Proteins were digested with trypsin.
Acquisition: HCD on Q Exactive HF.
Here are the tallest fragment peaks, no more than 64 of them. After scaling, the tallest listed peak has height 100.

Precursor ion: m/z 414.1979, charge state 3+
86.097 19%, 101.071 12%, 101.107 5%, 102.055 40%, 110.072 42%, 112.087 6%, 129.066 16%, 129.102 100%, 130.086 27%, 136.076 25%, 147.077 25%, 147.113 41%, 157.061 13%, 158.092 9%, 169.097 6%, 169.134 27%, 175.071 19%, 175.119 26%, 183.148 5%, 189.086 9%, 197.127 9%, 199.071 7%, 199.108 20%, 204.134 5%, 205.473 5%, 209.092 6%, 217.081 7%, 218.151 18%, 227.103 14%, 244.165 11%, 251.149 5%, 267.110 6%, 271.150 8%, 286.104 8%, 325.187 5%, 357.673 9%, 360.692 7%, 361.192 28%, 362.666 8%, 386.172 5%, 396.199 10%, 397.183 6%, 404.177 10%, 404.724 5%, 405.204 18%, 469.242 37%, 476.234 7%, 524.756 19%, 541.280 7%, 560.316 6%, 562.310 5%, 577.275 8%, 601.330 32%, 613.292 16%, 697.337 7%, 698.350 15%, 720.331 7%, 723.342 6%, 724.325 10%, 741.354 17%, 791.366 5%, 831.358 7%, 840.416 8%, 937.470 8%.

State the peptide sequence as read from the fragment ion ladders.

The 3+ precursor at m/z 414.1979 corresponds to a neutral mass of 1239.572 Da.

Series: y; read from: C-terminus; start: water plus a proton (19.018):
y1 147.113: +128.095 = K
y2 218.151: +71.038 = A
y4 476.234: +258.083 = tentatively E + E
y5 613.292: +137.058 = H
y6 741.354: +128.062 = Q
y7 840.416: +99.062 = V
y8 937.470: +97.054 = P
Mass difference, last y ion to MH+: 303.11 = a gap that this step does not resolve

The steps fix [303.11 Da]PVQH[258.083 Da]AK, where a mass stands for residues that they leave open.

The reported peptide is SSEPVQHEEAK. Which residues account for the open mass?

303.11 Da is SSE, whose residues add up to 303.107.
258.083 Da is EE, whose residues add up to 258.085.
Whole peptide: calculated 1239.573 Da, measured 1239.572.

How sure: almost certain, 99%
Matched peaks:
| m/z | ion |
|---|---|
| 129.10 | y1-H2O |
| 110.07 | Imm-H |
| 147.11 | y1 |
| 102.06 | Imm-E |
| 469.24 | y8²⁺ |
| 130.09 | y1-NH3 |
| 147.08 | a2 |
| 524.76 | y9-H2O²⁺ |
| 175.07 | b2 |
| 218.15 | y2 |
| 741.35 | y6 |
| 613.29 | y5 |
| 157.06 | b2-H2O |
| 101.07 | Imm-Q |
| 724.33 | y6-NH3 |
| 840.42 | y7 |
| 577.28 | y10²⁺ |
| 362.67 | y6-NH3²⁺ |
| 937.47 | y8 |
| 286.10 | b3-H2O |
| 720.33 | internal-PVQHEE |
| 476.23 | y4 |
| 723.34 | y6-H2O |
| 325.19 | internal-PVQ |
| 101.11 | Imm-K |